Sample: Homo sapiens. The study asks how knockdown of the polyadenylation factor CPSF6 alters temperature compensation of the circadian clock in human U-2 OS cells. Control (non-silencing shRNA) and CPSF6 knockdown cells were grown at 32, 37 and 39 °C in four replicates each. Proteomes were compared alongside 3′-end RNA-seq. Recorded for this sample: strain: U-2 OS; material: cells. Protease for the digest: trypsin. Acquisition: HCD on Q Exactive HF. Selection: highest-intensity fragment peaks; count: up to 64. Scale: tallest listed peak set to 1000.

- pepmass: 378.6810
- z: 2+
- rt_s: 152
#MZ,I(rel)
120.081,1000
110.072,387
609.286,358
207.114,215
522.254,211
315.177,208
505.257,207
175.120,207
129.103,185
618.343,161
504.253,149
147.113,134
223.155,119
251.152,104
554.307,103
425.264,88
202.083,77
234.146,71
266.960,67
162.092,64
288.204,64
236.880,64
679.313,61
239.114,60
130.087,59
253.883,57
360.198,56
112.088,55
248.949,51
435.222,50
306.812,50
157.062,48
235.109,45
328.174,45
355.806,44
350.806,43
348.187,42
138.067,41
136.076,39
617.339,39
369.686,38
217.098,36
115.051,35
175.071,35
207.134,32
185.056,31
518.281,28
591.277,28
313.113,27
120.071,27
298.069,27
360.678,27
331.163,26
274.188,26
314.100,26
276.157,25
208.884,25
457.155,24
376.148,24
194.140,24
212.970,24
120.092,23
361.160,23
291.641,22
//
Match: FSSSNSK [0.99]
Theoretical neutral mass: 755.3450 Da; Mass error: +3.3 ppm; Share of listed intensity explained: 43%; Measured neutral mass: 755.347 Da; Residues whose order the peaks leave open: none
Labelled peaks: y1 at 147.113, y2 at 234.146, y3 at 348.187, y4 at 435.222, y5 at 522.254, y6 at 609.286, b2 at 235.109, y1-H2O at 129.103, y1-NH3 at 130.087, y3-NH3 at 331.163, y6-H2O at 591.277, b2-H2O at 217.098, a2 at 207.114, int SSSN at 376.148, imm. F at 120.081